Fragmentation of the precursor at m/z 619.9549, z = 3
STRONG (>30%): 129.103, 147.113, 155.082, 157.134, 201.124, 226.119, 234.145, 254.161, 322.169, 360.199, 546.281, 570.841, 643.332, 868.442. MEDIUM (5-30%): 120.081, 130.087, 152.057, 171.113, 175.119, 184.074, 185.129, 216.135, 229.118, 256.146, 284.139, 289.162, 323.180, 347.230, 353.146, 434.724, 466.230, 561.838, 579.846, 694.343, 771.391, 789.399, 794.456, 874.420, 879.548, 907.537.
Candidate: DLAS(+79.97)PDLPTPGAPWAGGR [probable]; or DLASPDLPT(+79.97)PGAPWAGGR [unlikely]
Same sequence; the site is what is uncertain.
Calculated mass: 1856.8458 Da; Mass error: -1.6 ppm; Backbone bonds with an ion: 8 of 17; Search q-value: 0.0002; Stretches of unproven order: D1-L2, A3-T9, G11-A12
Marked peaks, assuming the first: 175.119 is y1, 289.162 is y3, 360.199 is y4, 546.281 is y5, 643.332 is y6, 322.169 is y6++, 771.391 is y8, 868.442 is y9, 434.724 is y9++, 229.118 is b2, 466.230 is b5-H3PO4, 694.343 is b7-H3PO4, 201.124 is a2, 226.119 is int(PGA)

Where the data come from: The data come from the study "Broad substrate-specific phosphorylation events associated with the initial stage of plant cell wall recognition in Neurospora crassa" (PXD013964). Sample source (organism): Neurospora crassa. Conditions of this sample: strain: FGSC 2489; genotype: wild type; medium: Vogel's salts, pre-grown on 2% sucrose; treatment: D-galacturonic acid + L-rhamnose; dose: 1 mM each; time: 2 minute; extract: IMAC phosphopeptide enrichment. Digestion enzyme: trypsin. Data were collected on Q Exactive.